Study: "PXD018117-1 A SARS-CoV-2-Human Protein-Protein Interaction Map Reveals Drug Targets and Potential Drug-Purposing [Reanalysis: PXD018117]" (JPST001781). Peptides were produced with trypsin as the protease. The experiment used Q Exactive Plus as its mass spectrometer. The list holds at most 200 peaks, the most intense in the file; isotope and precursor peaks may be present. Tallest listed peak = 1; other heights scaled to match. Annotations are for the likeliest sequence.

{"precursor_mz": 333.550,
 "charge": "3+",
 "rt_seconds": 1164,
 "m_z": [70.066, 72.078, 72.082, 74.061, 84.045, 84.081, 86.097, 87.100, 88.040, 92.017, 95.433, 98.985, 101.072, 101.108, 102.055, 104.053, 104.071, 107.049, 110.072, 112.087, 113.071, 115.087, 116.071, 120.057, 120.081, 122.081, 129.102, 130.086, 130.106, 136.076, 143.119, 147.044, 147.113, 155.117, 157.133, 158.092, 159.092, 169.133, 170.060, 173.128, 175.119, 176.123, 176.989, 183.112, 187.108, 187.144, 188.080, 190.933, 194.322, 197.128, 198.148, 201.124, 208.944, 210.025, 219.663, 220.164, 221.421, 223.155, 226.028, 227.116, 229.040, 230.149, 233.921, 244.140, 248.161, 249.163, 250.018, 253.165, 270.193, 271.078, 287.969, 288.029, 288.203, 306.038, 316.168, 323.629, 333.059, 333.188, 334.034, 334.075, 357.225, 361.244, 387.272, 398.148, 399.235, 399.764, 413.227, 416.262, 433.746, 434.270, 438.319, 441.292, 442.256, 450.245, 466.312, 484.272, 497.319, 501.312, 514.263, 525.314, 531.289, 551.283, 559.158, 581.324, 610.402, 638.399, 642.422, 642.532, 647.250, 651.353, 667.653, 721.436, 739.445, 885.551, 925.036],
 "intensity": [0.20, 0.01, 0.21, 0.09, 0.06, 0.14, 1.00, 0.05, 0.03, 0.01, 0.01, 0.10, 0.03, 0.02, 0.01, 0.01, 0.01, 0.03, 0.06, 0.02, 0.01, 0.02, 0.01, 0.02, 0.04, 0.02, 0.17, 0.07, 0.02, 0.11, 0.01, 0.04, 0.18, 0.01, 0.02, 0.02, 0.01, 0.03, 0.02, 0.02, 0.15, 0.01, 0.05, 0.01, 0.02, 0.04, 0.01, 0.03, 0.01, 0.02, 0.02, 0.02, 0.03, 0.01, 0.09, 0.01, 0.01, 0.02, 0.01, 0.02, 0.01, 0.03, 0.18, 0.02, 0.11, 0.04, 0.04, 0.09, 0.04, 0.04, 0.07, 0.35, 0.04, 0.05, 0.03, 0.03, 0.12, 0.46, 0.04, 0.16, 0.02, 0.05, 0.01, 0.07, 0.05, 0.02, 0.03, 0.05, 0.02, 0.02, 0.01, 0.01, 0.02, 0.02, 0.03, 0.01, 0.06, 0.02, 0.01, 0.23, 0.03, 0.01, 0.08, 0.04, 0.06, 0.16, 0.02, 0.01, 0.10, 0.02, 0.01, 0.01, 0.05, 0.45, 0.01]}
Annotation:
147.11,y1 +K
74.06,y1^2
248.16,y2 +T
361.24,y3 +I
642.42,y6 +PAI
399.76,y7^2 +R
885.55,y8 +S
201.12,b2 +LS
357.23,b3 +R
525.31,b5 +PA
638.40,b6 +I
129.10,y1-H2O
130.09,y1-NH3
230.15,y2-H2O
116.07,y2-NH3^2
434.27,y8-H2O^2
183.11,b2-H2O
173.13,a2
497.32,a5
610.40,a6
244.14,int SR
70.07,imm. P
84.08,imm. K-NH3
86.10,imm. L/I
101.11,imm. K
112.09,imm. R-NH3
87.10,imm. L/I isotope
130.11,y1-H2O isotope
249.16,y2 isotope
Putative peptide: LSRPAIITK
Match confidence: high
Modifications: none; Formula: C45H83N13O12; Precursor neutral mass: 997.628 Da; Order not fixed by the main ion series: P4-A5